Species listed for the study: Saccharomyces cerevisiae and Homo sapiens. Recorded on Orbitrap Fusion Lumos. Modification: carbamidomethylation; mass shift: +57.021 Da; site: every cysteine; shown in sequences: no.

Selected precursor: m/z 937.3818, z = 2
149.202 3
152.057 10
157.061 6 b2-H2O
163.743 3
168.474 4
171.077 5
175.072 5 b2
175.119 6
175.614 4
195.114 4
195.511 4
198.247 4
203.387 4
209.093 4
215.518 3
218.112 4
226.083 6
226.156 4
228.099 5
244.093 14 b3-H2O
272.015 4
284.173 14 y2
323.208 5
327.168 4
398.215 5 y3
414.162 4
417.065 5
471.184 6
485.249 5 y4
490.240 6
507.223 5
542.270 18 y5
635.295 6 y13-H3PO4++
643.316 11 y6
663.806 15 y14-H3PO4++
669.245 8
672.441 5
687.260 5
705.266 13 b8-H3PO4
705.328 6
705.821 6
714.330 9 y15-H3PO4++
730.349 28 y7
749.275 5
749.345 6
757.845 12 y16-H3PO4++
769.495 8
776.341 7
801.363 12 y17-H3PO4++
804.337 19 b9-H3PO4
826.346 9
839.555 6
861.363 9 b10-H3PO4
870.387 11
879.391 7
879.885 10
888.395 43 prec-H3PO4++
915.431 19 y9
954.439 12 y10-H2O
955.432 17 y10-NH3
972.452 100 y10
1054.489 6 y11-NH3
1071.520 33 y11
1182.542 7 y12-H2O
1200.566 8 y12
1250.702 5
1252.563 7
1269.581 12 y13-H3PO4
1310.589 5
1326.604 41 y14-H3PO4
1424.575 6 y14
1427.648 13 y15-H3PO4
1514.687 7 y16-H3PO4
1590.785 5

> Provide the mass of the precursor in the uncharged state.
1872.749 Da, found by subtracting 1.00728 from the m/z and multiplying the difference by 2.

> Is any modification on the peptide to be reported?
Yes, it has phosphorylation on S7.

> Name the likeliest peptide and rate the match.
1. SSSSTGS[Phospho]EVGGQSTGSNHK	0.99